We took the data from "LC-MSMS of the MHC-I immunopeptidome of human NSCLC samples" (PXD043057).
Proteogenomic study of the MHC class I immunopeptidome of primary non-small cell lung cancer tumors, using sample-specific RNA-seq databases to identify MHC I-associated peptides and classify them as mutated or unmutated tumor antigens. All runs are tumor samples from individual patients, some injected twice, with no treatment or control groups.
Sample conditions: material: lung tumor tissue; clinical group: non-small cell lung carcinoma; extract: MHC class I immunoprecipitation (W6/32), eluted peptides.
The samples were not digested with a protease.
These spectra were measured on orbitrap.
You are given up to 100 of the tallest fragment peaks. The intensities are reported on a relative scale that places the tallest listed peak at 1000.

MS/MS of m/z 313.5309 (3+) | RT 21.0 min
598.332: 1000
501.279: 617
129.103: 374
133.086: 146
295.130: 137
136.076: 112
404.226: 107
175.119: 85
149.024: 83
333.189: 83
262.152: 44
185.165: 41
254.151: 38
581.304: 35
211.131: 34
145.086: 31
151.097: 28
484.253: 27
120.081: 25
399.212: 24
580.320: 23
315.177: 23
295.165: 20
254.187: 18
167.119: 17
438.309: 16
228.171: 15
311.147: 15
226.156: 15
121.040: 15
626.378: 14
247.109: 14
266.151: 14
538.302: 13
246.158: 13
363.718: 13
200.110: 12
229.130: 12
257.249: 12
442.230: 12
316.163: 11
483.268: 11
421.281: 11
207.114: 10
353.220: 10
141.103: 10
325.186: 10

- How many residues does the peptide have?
  9 residues long.

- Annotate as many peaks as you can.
  175.119 y1, 185.165 a2, 226.156 int. KP, 228.171 int. VK, 229.130 y2-NH3, 246.158 y2, 266.151 int. PPA, 315.177 y3-H2O, 316.163 y3-NH3, 333.189 y3, 363.718 y7++, 404.226 y4, 421.281 b4-NH3, 438.309 b4, 483.268 y5-H2O, 484.253 y5-NH3, 501.279 y5, 580.320 y6-H2O, 581.304 y6-NH3, 598.332 y6

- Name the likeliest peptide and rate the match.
  IVKPPASAR [secure]

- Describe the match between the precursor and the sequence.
  Theoretical m/z = 313.5309, thus error = 0.0 ppm.

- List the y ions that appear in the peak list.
  y1, y2, y3, y4, y5, y6 and y7.

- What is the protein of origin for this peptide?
  Tubulin monoglutamylase TTLL4 (TTLL4, Q14679), residues 719 to 727.